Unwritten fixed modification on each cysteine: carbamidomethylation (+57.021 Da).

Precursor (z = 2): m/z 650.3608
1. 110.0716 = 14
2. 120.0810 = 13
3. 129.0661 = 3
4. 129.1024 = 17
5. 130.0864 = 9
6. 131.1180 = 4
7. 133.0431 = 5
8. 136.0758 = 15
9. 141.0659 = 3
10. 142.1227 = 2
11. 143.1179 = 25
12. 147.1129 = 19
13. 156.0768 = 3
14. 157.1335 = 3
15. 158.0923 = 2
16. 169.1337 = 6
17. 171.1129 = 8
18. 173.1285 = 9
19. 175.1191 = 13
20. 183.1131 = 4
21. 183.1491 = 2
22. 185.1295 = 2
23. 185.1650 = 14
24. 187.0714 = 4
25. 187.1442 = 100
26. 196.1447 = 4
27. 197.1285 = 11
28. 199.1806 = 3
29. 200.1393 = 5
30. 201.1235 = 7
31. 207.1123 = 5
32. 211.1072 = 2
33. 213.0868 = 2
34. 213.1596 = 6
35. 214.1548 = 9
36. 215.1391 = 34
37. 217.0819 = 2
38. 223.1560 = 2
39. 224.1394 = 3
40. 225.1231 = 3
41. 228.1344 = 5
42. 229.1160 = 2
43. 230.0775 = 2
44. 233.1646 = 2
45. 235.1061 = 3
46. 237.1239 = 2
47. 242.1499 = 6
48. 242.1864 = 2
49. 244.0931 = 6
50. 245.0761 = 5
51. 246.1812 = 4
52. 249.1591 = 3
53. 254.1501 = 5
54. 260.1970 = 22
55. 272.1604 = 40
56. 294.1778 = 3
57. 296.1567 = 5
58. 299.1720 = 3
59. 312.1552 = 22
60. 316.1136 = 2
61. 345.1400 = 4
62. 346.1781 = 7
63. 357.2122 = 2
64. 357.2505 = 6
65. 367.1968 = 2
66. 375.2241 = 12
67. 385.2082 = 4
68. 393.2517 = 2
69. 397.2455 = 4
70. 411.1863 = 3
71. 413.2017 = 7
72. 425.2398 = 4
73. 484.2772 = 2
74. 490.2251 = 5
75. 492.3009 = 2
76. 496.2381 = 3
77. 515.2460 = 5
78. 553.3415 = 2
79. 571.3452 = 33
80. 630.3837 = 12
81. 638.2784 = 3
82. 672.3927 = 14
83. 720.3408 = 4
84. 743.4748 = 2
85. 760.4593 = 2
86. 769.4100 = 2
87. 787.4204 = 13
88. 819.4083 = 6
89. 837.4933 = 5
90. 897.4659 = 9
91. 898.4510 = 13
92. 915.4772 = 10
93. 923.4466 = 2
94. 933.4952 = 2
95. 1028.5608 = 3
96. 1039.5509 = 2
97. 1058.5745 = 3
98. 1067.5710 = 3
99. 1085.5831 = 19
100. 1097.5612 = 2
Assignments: 147.1129 (y1 +K), 246.1812 (y2 +V), 630.3837 (y6), 1058.5745 (y10), 242.1499 (b2 +QL), 129.1024 (y1-H2O), 130.0864 (y1-NH3), 224.1394 (b2-H2O), 225.1231 (b2-NH3), 411.1863 (b4-NH3), 923.4466 (b9-H2O), 214.1548 (a2)
Interpretation: QLADELPSSIVK (confidence 90%)
Chemical formula: C57H98N14O20
Explained intensity: 12%
Bonds covered: 4 of 11
Order not shown by the fragments: Q1-L2, A3-L6, P7-I10

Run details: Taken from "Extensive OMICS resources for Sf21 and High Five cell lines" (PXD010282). Species in the dataset: Spodoptera frugiperda and Trichoplusia ni. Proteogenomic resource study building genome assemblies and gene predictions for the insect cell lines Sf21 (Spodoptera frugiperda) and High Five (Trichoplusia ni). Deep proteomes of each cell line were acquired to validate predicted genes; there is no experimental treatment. The sample: strain: Sf21; material: cells; extract: tryptic peptides, high pH reversed-phase prefractionated; method: MaxQuant Andromeda peak list, HCD FTMS. Enzymatic digestion was performed using trypsin. Processing: isotope clusters collapsed and converted to charge 1; other peaks left as measured.